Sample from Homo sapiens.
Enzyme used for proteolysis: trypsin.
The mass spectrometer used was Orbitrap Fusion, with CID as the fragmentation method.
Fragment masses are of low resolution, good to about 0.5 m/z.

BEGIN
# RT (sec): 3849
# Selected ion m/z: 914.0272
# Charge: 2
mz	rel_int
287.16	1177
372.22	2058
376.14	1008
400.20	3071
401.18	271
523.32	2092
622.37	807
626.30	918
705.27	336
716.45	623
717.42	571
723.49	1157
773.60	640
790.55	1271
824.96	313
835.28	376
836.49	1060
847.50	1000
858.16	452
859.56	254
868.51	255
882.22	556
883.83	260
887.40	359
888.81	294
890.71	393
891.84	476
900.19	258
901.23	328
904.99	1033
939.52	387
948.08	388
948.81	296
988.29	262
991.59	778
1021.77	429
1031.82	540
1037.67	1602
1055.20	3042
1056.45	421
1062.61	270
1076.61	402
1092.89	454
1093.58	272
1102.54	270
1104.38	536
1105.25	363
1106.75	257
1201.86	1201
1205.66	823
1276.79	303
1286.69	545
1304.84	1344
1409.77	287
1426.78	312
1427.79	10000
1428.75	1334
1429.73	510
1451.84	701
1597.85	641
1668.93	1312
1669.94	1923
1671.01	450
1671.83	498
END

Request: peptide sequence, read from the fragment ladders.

Neutral precursor mass: 1826.040 Da, from m/z 914.0272 at charge 2+.

y-ion ladder, read starting at the C-terminus, from H2O plus a proton (19.018):
y1 376.14: +357.12 = K(+229.16)
y2 523.32: +147.18 = F
y3 622.37: +99.05 = V
y4 723.49: +101.12 = T
y5 836.49: +113.00 = L/I
y? 1201.86: +365.37 = an unresolved gap
y? 1427.79: +225.93 = a gap (could be E + P, or L/I + L/I, in either order)
Last y ion to whole peptide (MH+): 399.26 = a gap (could be A + V, or G + L/I, after taking off the terminal +229.16, in either order)

b series | from N-terminus | start H+ (1.007):
b1 287.16: +286.15 = G with the terminal +229.16
b2 400.20: +113.04 = L/I
b4 626.30: +226.10 = a gap (could be E + P, or L/I + L/I, in either order)
b5 773.60: +147.30 = F
b? 991.59: +217.99 = a gap (could be A + F, or A + M(+15.99), or M + S, in either order)
b? 1205.66: +214.07 = a gap (could be D + V, or L/I + T, in either order)
b? 1304.84: +99.18 = V
b? 1451.84: +147.00 = F
Delta mass, final b ion to full peptide (MH+ minus water): 357.20 = K(+229.16)

That gives [TMT6plex]-GL<gap 226.10>F<gap 217.99>LTVFK[TMT6plex]; these steps do not settle the rest. Mass does not tell L from I, so L stands for either.

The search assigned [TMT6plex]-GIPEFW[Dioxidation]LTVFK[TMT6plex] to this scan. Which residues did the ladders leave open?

226.10: PE, 226.095 by calculation
217.99: W[Dioxidation], 218.069 by calculation
Total: 1826.038 Da calculated, 1826.040 Da from the precursor.

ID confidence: strong
Peak assignments:
ion	m/z
b1+	287.16
a2+	372.22
y1+	376.14
b2+	400.20
b2+ M+1	401.18
y2+	523.32
y3+	622.37
b4+	626.30
y4+	723.49
b5+	773.60
y5+	836.49
prec-H2O++	904.99
b6+	991.59
y6-NH3+	1037.67
a7+	1076.61
y7+	1201.86
b8+	1205.66
a9+	1276.79
b9-H2O+	1286.69
b9+	1304.84
y9-H2O+	1409.77
y9+	1427.79
y9+ M+1	1428.75
b10+	1451.84